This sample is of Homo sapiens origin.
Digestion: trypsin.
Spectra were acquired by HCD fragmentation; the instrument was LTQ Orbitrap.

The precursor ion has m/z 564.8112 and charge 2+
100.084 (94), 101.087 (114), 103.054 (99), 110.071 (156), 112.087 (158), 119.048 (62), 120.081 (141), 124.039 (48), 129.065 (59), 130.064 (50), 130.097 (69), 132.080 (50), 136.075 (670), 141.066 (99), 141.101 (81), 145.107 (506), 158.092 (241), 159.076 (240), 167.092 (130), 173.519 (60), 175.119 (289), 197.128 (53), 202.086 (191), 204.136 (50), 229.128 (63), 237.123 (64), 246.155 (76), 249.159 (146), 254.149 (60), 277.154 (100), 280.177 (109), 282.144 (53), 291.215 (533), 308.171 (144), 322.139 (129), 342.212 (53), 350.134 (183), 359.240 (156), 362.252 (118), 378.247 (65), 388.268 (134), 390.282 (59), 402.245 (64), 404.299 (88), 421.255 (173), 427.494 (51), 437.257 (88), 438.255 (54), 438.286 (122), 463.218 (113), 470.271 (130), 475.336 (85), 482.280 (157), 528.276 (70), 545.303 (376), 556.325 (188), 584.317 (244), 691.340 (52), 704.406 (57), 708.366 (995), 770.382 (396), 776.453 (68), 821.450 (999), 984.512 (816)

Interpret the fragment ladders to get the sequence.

The precursor appears at m/z 564.8112 with charge 2+; its neutral mass is 1127.608 Da.

From a start of water plus a proton (19.018), the y ions read from the C-terminal end:
y1 175.119: +156.101 = R
y2 246.155: +71.036 = A
y3 359.240: +113.085 = L/I
y4 545.303: +186.063 = E(+57.02)
y5 708.366: +163.063 = Y
y6 821.450: +113.084 = L/I
The gap from the last y ion to the whole peptide (MH+) is 307.17, which corresponds to Y with the terminal +144.10

b ladder from the N-terminus, baseline proton = 1.007:
b1 308.171: +307.164 = Y with the terminal +144.10
b2 421.255: +113.084 = L/I
b3 584.317: +163.062 = Y
b4 770.382: +186.065 = E(+57.02)
Going from the last b ion to the whole peptide (MH+ minus water): 340.22 = a stretch that the mass alone does not identify

The matched peptide is [iTRAQ4plex]-YLYE[Carbamidomethyl]IAR, calculated mass 1127.610 Da. These steps cannot tell L from I.

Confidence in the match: 0.90
Assignments:
821.450	y6
708.366	y5
136.075	imm. Y
770.382	b4
545.303	y4
175.119	y1
584.317	b3
158.092	y1-NH3
556.325	a3
350.134	internal YE[Carbamidomethyl]
421.255	b2
112.087	imm. R-NH3
359.240	y3
249.159	internal LY-CO
308.171	b1
322.139	internal YE[Carbamidomethyl]-CO
463.218	internal LYE[Carbamidomethyl]
280.177	a1
277.154	internal LY
246.155	y2
528.276	y4-NH3
229.128	y2-NH3
342.212	y3-NH3
691.340	y5-NH3